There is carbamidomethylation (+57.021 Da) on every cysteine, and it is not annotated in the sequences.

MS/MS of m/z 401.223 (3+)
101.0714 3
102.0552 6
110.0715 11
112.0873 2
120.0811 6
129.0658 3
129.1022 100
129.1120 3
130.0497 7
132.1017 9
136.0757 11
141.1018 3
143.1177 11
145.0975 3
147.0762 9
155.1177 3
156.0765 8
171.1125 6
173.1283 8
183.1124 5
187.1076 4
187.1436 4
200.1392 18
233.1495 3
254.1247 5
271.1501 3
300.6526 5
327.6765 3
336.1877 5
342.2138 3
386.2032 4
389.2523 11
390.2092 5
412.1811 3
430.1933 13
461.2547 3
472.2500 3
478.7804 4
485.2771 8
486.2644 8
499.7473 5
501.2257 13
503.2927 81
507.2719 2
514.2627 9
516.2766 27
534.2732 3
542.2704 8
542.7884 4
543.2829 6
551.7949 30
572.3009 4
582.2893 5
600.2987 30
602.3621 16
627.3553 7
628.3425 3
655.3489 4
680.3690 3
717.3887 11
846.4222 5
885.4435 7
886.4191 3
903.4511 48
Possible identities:
1. VAKGEDVNRTL | 0.99
Theoretical neutral mass: 1200.6463 Da
Share of listed intensity explained: 58%
Measured neutral mass: 1200.647 Da
Order not shown by the fragments: none
What each peak is:
102.06 → imm. E
112.09 → imm. R-NH3
129.11 → imm. R
132.10 → y1
141.10 → b3-H2O²⁺
143.12 → a2
171.11 → b2
200.14 → internal-AK
233.15 → y2
271.15 → internal-NR
300.65 → b6²⁺
386.20 → internal-AKGE
389.25 → y3
430.19 → internal-KGED
486.26 → y4-NH3
503.29 → y4
507.27 → y9-H2O²⁺
516.28 → y9²⁺
542.79 → y10-H2O²⁺
543.28 → y10-NH3²⁺
551.79 → y10²⁺
572.30 → a6
582.29 → b6-H2O
600.30 → b6
602.36 → y5
717.39 → y6
846.42 → y7
885.44 → y8-H2O
886.42 → y8-NH3
903.45 → y8

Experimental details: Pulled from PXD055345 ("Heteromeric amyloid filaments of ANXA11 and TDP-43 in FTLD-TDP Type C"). Species sampled: Homo sapiens. The sample: material: prefrontal cortex, sarkosyl-insoluble filament extract; clinical group: FTLD-TDP type C; extract: sarkosyl-insoluble, chymotrypsin digest; fraction: 1. The proteins underwent chymotrypsin digestion. The instrument in this experiment was Q Exactive Plus; ions were fragmented by HCD.